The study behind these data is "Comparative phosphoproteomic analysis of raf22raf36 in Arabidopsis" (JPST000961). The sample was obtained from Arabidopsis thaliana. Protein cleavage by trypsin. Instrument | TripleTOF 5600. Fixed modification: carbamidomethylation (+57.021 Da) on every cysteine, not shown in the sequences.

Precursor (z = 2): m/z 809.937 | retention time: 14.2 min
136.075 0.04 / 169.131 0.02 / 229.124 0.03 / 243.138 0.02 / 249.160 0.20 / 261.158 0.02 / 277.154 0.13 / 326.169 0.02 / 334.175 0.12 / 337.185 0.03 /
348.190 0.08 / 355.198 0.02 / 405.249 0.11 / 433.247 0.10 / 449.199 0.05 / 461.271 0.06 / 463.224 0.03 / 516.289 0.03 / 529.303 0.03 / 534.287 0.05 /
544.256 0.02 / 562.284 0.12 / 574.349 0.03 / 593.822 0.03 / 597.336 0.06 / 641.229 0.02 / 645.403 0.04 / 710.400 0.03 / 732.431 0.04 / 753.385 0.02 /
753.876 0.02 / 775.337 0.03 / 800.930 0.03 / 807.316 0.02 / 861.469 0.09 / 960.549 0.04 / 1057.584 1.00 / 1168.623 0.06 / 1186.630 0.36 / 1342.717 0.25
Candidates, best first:
1. LYGVEPVESAILSGGK (prob. 0.99)
PTMs: none | Elemental formula: C73H119N17O24 | Intensity explained: 86% | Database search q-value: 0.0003
Annotation:
136.075 → Y immonium
249.160 → a2
261.158 → y3
277.154 → b2
326.169 → int. VEP
334.175 → b3
348.190 → y4
405.249 → a4
433.247 → b4
461.271 → y5
529.303 → y11^2+
562.284 → b5
574.349 → y6
593.822 → y12^2+
645.403 → y7
732.431 → y8
753.385 → y15^2+
800.930 → parent-H2O^2+
861.469 → y9
960.549 → y10
1057.584 → y11
1168.623 → y12-H2O
1186.630 → y12
1342.717 → y14